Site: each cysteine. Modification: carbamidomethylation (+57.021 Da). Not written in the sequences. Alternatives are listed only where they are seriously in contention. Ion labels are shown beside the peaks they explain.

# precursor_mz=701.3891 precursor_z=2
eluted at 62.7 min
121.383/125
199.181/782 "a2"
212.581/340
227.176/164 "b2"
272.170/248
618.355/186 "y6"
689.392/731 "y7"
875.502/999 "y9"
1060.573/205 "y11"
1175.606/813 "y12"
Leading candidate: IIDNASVAAASLTR (confidence 0.90)
Theoretical neutral mass: 1400.7623 Da; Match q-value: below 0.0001; Neutral mass: 1400.764 Da

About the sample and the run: Taxon: Microbacterium sp. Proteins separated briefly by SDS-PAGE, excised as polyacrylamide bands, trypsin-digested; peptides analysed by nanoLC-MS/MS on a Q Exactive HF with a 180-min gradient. Cleaved with trypsin. The instrument was Q Exactive HF.